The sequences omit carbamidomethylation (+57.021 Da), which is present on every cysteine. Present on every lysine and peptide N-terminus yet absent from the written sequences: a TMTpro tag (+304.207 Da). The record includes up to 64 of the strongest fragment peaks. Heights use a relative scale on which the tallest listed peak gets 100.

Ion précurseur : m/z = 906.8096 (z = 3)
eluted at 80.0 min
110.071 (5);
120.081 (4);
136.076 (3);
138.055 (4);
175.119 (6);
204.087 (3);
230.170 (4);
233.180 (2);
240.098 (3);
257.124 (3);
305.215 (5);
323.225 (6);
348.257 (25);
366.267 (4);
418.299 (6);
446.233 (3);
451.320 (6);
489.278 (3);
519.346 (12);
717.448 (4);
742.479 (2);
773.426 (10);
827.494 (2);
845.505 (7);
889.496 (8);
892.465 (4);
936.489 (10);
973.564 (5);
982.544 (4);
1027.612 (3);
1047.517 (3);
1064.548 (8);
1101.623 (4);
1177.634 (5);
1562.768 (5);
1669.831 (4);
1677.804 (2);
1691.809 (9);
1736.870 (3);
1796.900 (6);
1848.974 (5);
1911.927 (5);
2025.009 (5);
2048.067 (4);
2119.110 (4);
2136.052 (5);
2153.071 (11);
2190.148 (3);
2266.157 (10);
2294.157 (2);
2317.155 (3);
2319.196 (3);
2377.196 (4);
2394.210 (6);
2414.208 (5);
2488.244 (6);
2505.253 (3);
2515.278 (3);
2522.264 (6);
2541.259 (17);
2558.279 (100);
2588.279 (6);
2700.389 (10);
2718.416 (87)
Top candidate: PGGLLLGDEAPNFEANTTIGHIR with a sodium ion in place of a proton (+21.982 Da); the site is not settled (low, 40%) / another sequence or form (low, 60%)
Precursor neutral mass: 2717.407 Da
Ion assignments:
110.071  immonium H
120.081  immonium F
175.119  y1
305.215  intact tag
742.479  b5
982.544  y9
1027.612  b8
1691.809  y15
1736.870  b14
2266.157  a20
2294.157  b20
2317.155  y22
2414.208  b21-NH3
2718.416  p

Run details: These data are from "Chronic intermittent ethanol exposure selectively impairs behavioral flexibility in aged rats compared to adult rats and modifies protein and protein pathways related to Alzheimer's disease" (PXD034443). The sample material stems from Rattus norvegicus. Recorded for this sample: material: hippocampus; time: aged (70 weeks old at start); tmt mix: ethanol gavage and water gavage rats; fraction: 2. The proteins underwent trypsin digestion. Mass spectrometer: Q Exactive HF.